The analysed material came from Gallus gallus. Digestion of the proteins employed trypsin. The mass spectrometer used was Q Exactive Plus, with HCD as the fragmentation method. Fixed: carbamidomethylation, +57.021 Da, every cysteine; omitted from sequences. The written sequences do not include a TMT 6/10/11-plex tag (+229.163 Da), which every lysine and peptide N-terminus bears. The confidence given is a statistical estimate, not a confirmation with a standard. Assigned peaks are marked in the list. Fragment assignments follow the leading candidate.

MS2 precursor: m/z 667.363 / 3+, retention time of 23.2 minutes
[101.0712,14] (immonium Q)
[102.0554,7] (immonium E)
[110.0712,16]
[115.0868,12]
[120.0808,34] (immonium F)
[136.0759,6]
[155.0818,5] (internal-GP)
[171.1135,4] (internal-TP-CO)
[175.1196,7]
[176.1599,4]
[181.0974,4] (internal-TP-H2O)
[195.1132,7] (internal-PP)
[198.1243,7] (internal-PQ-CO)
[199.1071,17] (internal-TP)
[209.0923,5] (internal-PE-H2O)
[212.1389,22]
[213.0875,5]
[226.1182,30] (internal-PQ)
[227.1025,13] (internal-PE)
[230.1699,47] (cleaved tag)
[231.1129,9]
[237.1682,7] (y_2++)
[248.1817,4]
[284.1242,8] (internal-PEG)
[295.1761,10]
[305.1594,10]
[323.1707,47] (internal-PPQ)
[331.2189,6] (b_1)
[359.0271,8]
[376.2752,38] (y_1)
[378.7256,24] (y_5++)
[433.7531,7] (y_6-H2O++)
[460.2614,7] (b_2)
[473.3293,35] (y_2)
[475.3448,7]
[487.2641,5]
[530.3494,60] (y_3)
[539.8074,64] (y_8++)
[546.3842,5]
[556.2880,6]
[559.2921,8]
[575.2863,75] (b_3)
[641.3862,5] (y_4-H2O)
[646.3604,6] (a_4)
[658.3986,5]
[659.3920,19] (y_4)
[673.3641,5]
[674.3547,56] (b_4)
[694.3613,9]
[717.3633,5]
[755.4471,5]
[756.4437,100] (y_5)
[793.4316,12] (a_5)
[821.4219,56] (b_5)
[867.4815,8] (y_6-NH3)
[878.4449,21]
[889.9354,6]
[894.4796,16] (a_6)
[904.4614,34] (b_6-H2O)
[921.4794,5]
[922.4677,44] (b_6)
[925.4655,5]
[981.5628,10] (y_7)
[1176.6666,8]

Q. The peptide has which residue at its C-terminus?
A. The residue is lysine (K).

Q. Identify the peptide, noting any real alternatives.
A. TEDVFTPPQPEGPK
Confidence in the match: 99%

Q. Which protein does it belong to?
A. Biorientation of chromosomes in cell division 1 like 1 (BOD1L1, A0A8V0Y0I4), residues 2649 to 2662.